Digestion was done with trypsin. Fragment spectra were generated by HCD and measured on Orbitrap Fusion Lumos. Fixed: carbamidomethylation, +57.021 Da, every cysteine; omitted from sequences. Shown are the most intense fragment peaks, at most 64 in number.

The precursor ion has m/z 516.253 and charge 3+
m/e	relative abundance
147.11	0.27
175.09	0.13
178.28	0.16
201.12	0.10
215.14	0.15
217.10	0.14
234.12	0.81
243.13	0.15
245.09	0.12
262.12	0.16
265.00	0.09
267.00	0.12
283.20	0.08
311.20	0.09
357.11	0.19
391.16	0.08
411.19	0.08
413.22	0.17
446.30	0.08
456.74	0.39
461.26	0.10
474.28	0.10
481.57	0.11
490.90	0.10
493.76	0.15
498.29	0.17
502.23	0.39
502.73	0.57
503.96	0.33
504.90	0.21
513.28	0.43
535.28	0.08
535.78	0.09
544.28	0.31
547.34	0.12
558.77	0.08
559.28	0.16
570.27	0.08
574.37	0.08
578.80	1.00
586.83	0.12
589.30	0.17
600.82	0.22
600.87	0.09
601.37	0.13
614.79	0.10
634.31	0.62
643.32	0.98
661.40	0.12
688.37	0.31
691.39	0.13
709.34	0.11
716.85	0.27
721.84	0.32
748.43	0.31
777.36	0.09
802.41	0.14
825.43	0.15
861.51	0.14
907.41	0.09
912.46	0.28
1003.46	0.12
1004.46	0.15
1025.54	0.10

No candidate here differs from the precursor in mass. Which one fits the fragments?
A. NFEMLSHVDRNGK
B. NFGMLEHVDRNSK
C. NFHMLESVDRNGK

Option: A; peptide: NFEMLSHVDRNGK. Matched b and y ions stand at 15 for A, 4 for B and 7 for C.

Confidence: almost certain, 99%
Fragment matches:
147.11  y1
474.28  y4
589.30  y5
688.37  y6
825.43  y7
413.22  y7 2+
912.46  y8
456.74  y8 2+
1025.54  y9
513.28  y9 2+
578.80  y10 2+
643.32  y11 2+
716.85  y12 2+
262.12  b2
391.16  b3
634.31  y11-H2O 2+
245.09  b2-NH3
234.12  a2
201.12  internal LS